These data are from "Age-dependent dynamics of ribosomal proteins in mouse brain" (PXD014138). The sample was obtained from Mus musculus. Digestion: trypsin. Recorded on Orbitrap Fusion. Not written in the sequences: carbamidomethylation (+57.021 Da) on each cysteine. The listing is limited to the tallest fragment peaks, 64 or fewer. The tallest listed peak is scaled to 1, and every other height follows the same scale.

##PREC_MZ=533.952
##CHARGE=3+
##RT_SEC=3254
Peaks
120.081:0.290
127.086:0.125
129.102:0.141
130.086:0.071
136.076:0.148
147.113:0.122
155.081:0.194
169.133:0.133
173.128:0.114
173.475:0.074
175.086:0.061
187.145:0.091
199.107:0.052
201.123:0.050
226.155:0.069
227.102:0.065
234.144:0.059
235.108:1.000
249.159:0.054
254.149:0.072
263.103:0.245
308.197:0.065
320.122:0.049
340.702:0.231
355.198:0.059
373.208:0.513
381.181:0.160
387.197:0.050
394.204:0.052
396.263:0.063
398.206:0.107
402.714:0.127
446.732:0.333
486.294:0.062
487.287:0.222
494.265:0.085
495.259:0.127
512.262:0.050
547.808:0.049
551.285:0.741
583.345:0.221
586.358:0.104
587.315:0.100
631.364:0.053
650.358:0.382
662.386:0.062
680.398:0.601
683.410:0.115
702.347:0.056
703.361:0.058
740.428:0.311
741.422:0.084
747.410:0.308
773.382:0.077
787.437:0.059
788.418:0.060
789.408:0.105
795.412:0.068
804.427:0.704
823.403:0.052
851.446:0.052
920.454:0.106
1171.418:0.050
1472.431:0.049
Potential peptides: {"PPTYKDAFPPLPEK": "99%"}
Modified residues: none
Formula: C77H114N16O21
Theoretical neutral mass: 1598.8344 Da
Bond coverage: 8 of 13
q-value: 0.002
Organism: Mus musculus
Neutral mass: 1598.834 Da
Peptide ends: one end was not made by the enzyme
Stretches of unproven order: P1-K5, P12-E13
Peak identities: y1 +K (147.113), y3 +PE (373.208), y4 +L (486.294), y5 +P (583.345), y6 +P (680.398), y6++ (340.702), b5 (587.315), b6 +D (702.347), b7 +A (773.382), b7++ (387.197), b8 +F (920.454), y1-H2O (129.102), y1-NH3 (130.086), y3-H2O (355.198), y6-H2O (662.386), internal PPL (308.197), imm. F (120.081), imm. Y (136.076)